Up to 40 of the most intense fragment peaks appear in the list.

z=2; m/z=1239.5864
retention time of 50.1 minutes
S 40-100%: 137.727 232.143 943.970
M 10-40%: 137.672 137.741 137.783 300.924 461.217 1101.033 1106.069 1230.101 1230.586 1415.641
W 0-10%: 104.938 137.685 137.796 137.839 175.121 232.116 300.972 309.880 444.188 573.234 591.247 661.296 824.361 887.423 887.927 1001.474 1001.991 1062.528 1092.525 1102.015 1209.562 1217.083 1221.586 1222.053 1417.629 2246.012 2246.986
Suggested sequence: FEQADITTRPMSYLYAENDGR with an M+1 precursor
Probability: 0.40
Other possibilities: none close
Precursor neutral mass: 2477.158 Da (M+1 peak)
Annotation:
- y1, 175.121
- y2, 232.143
- y4-NH3, 444.188
- y4, 461.217
- b5-H2O, 573.234
- b5, 591.247
- y6, 661.296
- y7, 824.361
- y15(2+), 887.423
- y15(2+) iso1, 887.927
- y16(2+), 943.970
- y17(2+), 1001.474
- b9, 1062.528
- y19-NH3(2+), 1092.525
- y19(2+), 1101.033
- parent-H2O(2+), 1230.101
- parent-NH3(2+), 1230.586
- y12, 1415.641
- b19, 2246.012

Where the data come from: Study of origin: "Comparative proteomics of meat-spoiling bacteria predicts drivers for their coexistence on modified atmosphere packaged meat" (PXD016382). Experimental condition: material: bacterial cells; medium: meat simulation medium; time: exponential growth phase. Proteolysis: trypsin. Mass spectrometer: Q Exactive HF-X. Fragmentation method: HCD.